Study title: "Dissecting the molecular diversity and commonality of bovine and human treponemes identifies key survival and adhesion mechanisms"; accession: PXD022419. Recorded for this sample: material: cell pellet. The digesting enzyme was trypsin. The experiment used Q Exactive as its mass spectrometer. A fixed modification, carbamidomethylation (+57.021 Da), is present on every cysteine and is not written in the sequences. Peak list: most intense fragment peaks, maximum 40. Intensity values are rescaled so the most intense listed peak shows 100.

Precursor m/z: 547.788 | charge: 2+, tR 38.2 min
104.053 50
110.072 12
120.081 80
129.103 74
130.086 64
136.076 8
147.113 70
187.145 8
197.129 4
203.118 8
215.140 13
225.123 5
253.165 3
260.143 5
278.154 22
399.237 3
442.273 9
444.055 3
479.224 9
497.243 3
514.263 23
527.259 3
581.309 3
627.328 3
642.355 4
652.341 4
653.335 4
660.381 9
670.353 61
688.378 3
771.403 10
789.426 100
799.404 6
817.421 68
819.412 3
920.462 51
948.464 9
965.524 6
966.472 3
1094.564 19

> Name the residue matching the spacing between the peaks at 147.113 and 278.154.
The residue matching the gap of 131.041 is methionine (M), residue mass 131.040.

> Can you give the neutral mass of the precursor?
1093.561 Da [(m/z − 1.00728) × 2].

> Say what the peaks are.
{"104.053": "M immonium", "120.081": "F immonium", "129.103": "y1-H2O", "130.086": "y1-NH3", "147.113": "y1", "215.140": "a2", "225.123": "b2-H2O", "260.143": "y2-H2O", "278.154": "y2", "399.237": "b3", "514.263": "b4", "581.309": "y5", "642.355": "a6", "652.341": "b6-H2O", "670.353": "b6", "789.426": "a7", "799.404": "b7-H2O", "817.421": "b7", "920.462": "a8", "948.464": "b8", "965.524": "y8", "1094.564": "precursor"}

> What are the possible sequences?
ELRDVGFMK - confident, 99%

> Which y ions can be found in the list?
y1, y2, y5 and y8.